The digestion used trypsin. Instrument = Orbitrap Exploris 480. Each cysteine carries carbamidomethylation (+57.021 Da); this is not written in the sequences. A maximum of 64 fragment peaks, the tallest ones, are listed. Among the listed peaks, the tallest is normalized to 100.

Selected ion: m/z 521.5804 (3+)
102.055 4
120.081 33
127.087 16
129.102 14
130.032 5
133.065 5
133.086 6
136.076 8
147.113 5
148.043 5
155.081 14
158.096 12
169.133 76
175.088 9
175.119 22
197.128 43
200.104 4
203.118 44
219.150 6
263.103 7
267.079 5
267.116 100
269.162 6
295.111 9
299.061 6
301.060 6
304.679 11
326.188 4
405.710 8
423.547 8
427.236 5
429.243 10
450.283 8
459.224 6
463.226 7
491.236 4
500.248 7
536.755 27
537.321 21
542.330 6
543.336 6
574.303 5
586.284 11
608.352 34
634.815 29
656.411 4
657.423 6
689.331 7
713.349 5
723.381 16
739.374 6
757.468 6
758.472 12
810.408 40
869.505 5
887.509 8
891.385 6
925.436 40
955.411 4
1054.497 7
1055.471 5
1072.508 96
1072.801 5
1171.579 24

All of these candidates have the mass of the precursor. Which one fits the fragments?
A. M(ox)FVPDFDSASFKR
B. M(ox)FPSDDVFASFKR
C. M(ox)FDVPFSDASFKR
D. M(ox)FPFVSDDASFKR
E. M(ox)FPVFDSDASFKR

Answer: E (M(ox)FPVFDSDASFKR). Counting the matched b and y ions gives 13 for A, 10 for B, 11 for C, 13 for D and 18 for E.

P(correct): 99%
Annotation: immonium F 120.08 | internal PV-CO 169.13 | y1 175.12 | internal PV 197.13 | internal FD 263.10 | a2 267.12 | y4++ 269.16 | b2 295.11 | y5++ 304.68 | y7++ 405.71 | y11+++ 423.55 | b4-CH4SO 427.24 | y3 450.28 | internal PVFD 459.22 | y8++ 463.23 | b4 491.24 | precursor-CH4SO+++ 500.25 | y9++ 536.76 | y4 537.32 | b5-CH4SO 574.30 | y10++ 586.28 | y5 608.35 | y11++ 634.82 | b6-CH4SO 689.33 | y6 723.38 | y7 810.41 | b8-CH4SO 891.39 | y8 925.44 | y9-H2O 1054.50 | y9-NH3 1055.47 | y9 1072.51 | y10 1171.58